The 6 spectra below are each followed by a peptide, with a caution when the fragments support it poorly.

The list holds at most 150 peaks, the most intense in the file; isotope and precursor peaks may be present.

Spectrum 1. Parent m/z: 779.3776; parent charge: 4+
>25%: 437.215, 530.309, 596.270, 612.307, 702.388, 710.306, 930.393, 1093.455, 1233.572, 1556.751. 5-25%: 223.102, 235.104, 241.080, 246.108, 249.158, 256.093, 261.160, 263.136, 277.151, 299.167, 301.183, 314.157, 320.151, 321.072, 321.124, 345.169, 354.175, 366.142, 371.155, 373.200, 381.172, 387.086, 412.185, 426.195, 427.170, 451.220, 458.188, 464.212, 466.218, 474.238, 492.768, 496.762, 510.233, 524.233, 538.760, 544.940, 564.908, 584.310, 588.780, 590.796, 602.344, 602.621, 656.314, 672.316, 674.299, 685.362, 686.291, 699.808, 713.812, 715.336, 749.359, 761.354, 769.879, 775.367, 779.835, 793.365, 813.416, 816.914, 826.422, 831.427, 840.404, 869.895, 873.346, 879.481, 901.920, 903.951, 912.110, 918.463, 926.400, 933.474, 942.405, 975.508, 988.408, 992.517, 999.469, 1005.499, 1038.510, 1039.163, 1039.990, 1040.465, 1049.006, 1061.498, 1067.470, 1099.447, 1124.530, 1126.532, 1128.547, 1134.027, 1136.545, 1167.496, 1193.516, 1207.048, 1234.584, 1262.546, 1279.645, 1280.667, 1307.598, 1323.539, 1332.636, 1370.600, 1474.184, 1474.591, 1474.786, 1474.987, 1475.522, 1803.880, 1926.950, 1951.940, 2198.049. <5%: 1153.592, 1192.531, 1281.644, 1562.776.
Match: SYIEVSHGLGHVPQQN(+0.98)GFSGTSETANIQR
P(correct): 70%
Competing matches: something unlisted, 30%
Observed mass: 3113.481 Da
Explained peaks:
246.108,SGT internal
354.175,PQQ internal
437.215,b8++
451.220,y8-NH3++
530.309,y4
538.760,y10++
544.940,b15+++
584.310,y5-NH3
590.796,b11++
685.362,y6-NH3
702.388,y6
813.416,y7-H2O
816.914,b15++
831.427,y7
869.895,y16++
918.463,y8
1039.990,b20-NH3++
1134.027,b22-NH3++
1207.048,b23++
1279.645,b12
1951.940,b18

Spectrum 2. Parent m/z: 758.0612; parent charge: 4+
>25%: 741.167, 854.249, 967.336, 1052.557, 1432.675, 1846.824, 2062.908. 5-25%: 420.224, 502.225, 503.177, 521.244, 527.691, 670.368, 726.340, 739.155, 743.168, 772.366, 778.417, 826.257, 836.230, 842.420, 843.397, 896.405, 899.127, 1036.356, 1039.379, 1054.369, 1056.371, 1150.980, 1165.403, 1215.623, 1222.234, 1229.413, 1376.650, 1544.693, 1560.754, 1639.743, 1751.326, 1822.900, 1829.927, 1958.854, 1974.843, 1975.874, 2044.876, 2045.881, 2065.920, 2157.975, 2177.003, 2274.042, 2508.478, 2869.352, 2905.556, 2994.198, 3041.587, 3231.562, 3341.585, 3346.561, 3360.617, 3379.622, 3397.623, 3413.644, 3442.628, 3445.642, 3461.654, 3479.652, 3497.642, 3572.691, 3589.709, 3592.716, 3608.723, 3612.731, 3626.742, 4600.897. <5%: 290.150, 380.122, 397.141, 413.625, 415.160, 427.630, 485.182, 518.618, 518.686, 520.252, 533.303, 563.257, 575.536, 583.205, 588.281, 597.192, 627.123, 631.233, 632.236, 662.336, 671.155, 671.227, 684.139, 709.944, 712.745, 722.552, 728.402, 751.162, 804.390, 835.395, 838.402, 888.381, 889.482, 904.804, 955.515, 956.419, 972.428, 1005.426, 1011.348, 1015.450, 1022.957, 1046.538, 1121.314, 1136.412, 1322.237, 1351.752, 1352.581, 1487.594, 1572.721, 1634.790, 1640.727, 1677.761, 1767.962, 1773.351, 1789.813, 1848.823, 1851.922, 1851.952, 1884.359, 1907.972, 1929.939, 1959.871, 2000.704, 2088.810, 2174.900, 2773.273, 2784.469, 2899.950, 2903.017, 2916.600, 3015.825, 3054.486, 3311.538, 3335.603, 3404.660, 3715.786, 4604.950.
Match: C(+57.02)EDC(+119.00)GGLLSEGDNQGC(+57.02)YPLDGHILC(+57.02)K
P(correct): 85%
Competing matches: something unlisted, 15%
PTMs: carbamidomethylation on C1, cysteinylation on C4, carbamidomethylation on C16 and carbamidomethylation on C25
Observed mass: 3028.216 Da
Residues the ladder does not order: C1-C4, D12-N13, G15-C16, D20-G21, H22-I23, L24-K26
Explained peaks:
415.160,GDNQ internal
420.224,y3
520.252,PLDGH internal
627.123,b4
670.368,y5
684.139,b5
741.167,b6
772.366,y13-NH3++
826.257,a7
836.230,b7-H2O
842.420,y7
854.249,b7
955.515,y8
967.336,b8
1022.957,y18-H2O++
1036.356,b9-H2O
1052.557,y9
1054.369,b9
1165.403,b10-H2O
1215.623,y10
1432.675,y12
1560.754,y13
1789.813,y15
1846.824,y16
1958.854,y17-NH3
1959.871,y17-NH3 isotope
1975.874,y17
2044.876,y18-H2O
2045.881,y18-NH3
2062.908,y18
2157.975,y19-H2O

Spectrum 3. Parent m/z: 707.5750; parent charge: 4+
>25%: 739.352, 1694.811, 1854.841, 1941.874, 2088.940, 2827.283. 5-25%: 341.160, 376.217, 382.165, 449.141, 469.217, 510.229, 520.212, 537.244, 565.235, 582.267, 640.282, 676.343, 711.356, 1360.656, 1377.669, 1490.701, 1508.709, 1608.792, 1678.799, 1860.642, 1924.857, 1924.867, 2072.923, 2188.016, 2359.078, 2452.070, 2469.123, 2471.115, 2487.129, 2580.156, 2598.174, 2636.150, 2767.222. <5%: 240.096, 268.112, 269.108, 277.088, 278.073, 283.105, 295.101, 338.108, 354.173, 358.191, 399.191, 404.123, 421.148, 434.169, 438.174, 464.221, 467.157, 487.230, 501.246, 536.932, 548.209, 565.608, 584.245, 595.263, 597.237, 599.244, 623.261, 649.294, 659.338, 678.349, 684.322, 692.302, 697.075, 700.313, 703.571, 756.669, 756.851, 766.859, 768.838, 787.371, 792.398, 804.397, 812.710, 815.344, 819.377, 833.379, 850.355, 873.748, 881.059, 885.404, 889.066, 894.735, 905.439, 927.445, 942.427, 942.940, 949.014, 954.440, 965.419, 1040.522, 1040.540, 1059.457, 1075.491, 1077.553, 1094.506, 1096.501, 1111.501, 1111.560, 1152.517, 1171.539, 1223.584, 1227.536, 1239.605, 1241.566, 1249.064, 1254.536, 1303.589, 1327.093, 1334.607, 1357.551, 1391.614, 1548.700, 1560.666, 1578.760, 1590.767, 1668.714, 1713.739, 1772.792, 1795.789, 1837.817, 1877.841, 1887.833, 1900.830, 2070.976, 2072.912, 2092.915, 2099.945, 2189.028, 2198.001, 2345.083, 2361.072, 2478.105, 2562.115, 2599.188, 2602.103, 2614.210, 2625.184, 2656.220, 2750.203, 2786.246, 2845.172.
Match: (+26.02)-WQQGNVFSC(+57.02)SVMHEALHNHYTQK
P(correct): 90%
PTMs: an acetaldehyde adduct on the N-terminus and carbamidomethylation on C9
Observed mass: 2826.271 Da
Residues the ladder does not order: W1-Q2, G4-N5, H13-E14, H17-N18, H19-Y20, T21-K23
Explained peaks:
269.108,MH internal
341.160,b2
376.217,y3
434.169,SC(+57.02)SV internal
464.221,y7++
469.217,b3
565.608,y14+++
623.261,b5-NH3
640.282,b5
676.343,y5
711.356,a6
739.352,b6
804.397,y13++
850.355,b14-NH3++
927.445,y7
1040.522,y8
1094.506,y18++
1111.560,y9
1171.539,y20-NH3++
1223.584,y10-NH3
1377.669,y11
1490.701,y12-H2O
1508.709,y12
1694.811,y14
1837.817,y15-NH3
1854.841,y15
1900.830,b16
1924.857,y16-NH3
1941.874,y16
2088.940,y17
2188.016,y18
2189.028,y18 isotope
2359.078,y20
2452.070,b20
2469.123,y21-H2O
2487.129,y21
2598.174,y22-NH3
2599.188,y22-NH3 isotope
2827.283,precursor

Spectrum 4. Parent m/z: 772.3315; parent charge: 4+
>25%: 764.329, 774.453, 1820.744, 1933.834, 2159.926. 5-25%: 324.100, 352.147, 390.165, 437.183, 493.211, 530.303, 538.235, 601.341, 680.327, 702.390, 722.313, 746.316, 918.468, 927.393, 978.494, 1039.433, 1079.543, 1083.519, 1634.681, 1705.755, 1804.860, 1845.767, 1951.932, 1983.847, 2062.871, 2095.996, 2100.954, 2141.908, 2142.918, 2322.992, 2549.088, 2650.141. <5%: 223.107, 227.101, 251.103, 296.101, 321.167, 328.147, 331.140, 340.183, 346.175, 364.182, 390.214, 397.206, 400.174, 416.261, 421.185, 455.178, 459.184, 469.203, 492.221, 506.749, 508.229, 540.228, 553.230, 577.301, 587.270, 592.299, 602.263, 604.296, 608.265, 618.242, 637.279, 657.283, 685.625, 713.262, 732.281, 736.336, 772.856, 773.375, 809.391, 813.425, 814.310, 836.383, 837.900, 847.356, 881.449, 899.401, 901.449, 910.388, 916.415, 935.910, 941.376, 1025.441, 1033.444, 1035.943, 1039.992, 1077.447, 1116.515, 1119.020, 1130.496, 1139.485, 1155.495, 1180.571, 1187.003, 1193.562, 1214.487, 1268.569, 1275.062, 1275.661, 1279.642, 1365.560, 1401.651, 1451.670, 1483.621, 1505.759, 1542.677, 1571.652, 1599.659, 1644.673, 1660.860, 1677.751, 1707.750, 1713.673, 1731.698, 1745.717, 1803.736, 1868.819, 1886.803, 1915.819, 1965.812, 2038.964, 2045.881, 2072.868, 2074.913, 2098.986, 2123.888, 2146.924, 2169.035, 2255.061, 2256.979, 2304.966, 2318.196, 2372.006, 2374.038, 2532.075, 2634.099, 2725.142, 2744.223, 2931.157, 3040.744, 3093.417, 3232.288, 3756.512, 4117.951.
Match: YC(+57.02)LTPEYPELGEPAHN(+0.98)HHAHNYYN(+0.98)SA
P(correct): 45%
Competing matches: YC(+57.02)LTPEYPELGEPAHNHHAHN(+0.98)YYN(+0.98)SA, 30%; YC(+57.02)LTPEYPELGEPAHN(+0.98)HHAHN(+0.98)YYNSA, 5%; something unlisted, 20%
The fragments leave the site open.
Observed mass: 3085.297 Da
Explained peaks for the first candidate:
324.100,b2
390.165,PEY internal
421.185,PAHN(+0.98) internal
437.183,b3
455.178,y4
538.235,b4
618.242,y5
732.281,y6
736.336,a6
746.316,b6-H2O
764.329,b6
899.401,a7
927.393,b7
1077.447,y9
1634.681,y14
1745.717,y15-H2O
1803.736,y16-NH3
1820.744,y16
1915.819,y17-H2O
1933.834,y17
2062.871,y18
2141.908,y19-H2O
2142.918,y19-H2O isotope
2146.924,b18
2159.926,y19
2304.966,y20-H2O
2322.992,y20
2532.075,y22-NH3
2549.088,y22
2650.141,y23

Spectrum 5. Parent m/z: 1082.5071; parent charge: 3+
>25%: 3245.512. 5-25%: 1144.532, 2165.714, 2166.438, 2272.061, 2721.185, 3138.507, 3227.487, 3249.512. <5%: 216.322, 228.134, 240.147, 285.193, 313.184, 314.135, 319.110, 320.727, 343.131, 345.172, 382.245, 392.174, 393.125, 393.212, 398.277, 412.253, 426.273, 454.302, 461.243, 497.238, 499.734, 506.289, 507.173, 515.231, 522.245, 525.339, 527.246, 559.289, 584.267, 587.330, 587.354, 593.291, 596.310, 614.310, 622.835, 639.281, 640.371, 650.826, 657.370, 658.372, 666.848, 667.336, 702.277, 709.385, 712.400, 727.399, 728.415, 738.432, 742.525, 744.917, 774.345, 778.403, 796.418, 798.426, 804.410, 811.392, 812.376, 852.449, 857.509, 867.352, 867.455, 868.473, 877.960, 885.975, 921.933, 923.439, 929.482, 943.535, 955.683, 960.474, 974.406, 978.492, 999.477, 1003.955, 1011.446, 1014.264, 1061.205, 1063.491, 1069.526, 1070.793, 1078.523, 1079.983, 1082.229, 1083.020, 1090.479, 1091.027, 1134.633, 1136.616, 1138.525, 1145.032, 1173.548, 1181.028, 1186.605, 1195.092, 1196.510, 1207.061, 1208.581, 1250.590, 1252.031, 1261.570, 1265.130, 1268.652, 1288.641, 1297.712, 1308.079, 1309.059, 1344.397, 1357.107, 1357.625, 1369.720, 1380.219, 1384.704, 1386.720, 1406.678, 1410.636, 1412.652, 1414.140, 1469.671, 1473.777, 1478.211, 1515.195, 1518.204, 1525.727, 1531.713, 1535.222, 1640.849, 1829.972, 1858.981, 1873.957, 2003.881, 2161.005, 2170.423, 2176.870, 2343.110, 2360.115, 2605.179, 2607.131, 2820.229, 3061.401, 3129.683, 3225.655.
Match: ALGALVDSC(+57.02)AP(+15.99)GLC(+57.02)PDWDSWDASKPVTNAR
P(correct): 30%
Competing matches: something unlisted, 70%
Observed mass: 3244.499 Da
Explained peaks:
285.193,a4
313.184,b4
398.277,a5
426.273,b5
461.243,y4
525.339,b6
614.310,y11-NH3++
622.835,y11++
640.371,b7
657.370,y6
709.385,b8-H2O
727.399,b8
943.535,y9
1144.532,y20++
1145.032,y20++ isotope
1410.636,y25++
2721.185,y24
2820.229,y25
3061.401,y28
3245.512,precursor

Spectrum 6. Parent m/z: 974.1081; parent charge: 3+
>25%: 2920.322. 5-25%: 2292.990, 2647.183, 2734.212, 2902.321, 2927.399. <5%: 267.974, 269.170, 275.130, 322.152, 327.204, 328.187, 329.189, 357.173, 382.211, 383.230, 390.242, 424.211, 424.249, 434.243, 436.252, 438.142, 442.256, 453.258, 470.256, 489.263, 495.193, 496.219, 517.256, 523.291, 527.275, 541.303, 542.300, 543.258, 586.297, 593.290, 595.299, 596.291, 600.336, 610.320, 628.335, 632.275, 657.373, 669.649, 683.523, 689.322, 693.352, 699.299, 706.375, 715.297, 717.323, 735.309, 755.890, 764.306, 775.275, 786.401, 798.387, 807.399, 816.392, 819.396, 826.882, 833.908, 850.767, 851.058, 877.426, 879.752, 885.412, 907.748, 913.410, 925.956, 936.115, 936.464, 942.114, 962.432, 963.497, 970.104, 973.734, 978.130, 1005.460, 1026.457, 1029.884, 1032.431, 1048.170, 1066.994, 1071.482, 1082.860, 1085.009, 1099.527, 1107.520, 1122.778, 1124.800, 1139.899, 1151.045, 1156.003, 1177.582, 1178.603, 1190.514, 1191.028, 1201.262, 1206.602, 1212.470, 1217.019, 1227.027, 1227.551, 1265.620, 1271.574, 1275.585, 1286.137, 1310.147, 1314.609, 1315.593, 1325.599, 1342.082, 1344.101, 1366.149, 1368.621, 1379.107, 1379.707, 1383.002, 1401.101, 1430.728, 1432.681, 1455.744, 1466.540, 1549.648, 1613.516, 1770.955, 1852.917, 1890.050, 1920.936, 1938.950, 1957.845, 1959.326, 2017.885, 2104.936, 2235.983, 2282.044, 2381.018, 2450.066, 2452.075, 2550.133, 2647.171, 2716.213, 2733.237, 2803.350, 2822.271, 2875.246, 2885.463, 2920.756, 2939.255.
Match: VSSPVASGMSS(+79.97)PSGGSTVSFSHTLPDFSK
P(correct): 75%
Competing matches: VSSPVASGMS(+79.97)SPSGGSTVSFSHTLPDFSK, 5%; something unlisted, 20%
The fragments leave the site open.
Observed mass: 2919.302 Da
Explained peaks for the first candidate:
470.256,b5
523.291,b6-H2O
541.303,b6
543.258,PVASGM internal
593.290,y5
600.336,a7
610.320,b7-H2O
628.335,b7
706.375,y6
798.387,b9-H2O
816.392,b9
833.908,y16++
877.426,y17++
885.412,b10-H2O
925.956,y18++
1178.603,y10
1190.514,y23++
1217.019,y24-H2O++
1265.620,y11
1275.585,y25++
1315.593,y26-NH3++
1344.101,b27++
2017.885,y19
2104.936,y20
2235.983,y21
2282.044,y23-H3PO4
2292.990,y22
2550.133,y25
2647.171,y26
2716.213,y27-H2O
2734.212,y27
2920.322,precursor

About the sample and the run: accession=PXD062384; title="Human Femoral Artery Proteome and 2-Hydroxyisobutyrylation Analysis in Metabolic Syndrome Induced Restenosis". Origin (species): Homo sapiens. The sample was digested using trypsin. For these measurements the instrument was timsTOF Pro. The software merged each recognised isotope cluster into one peak at charge 1.